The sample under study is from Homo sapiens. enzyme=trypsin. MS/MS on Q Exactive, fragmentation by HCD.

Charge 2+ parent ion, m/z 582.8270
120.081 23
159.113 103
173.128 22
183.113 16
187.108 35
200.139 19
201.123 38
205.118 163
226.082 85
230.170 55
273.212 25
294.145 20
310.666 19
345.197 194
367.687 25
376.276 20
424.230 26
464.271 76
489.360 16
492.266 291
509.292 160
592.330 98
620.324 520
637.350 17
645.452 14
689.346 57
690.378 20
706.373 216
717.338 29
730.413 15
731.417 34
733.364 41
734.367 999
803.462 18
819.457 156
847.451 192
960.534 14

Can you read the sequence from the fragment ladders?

The uncharged mass of the precursor at m/z 582.8270 (2+) is 1163.639 Da.

b ladder, read from the N-terminal end, beginning with a proton (1.007):
b1 345.197: +344.190 = D with the terminal +229.16
b2 492.266: +147.069 = F
b3 620.324: +128.058 = Q
b4 734.367: +114.043 = N
b5 847.451: +113.084 = L/I
b6 960.534: +113.083 = L/I
MH+ less water exceeds the last b ion by 186.10, corresponding to a mass that would fit S + V

Reading, N- to C-terminus: [+229.1629]-DFQNLL[186.10 Da] (unresolved stretches are given as masses). L = Leu or Ile.

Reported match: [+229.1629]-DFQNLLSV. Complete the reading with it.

186.10: SV, 186.100 by calculation
Calculated mass 1163.639 Da; observed 1163.639 Da.

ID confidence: confident
Peak identities: imm(F) (120.081), int LS-28 (173.128), int LS-18 (183.113), y_2-18 (187.108), int LS (201.123), y_2 (205.118), intact tag (230.170), b_1 (345.197), a_2 (464.271), b_2 (492.266), a_3 (592.330), b_3 (620.324), a_4 (706.373), b_4-17 (717.338), b_4 (734.367), a_5 (819.457), b_5 (847.451), b_6 (960.534)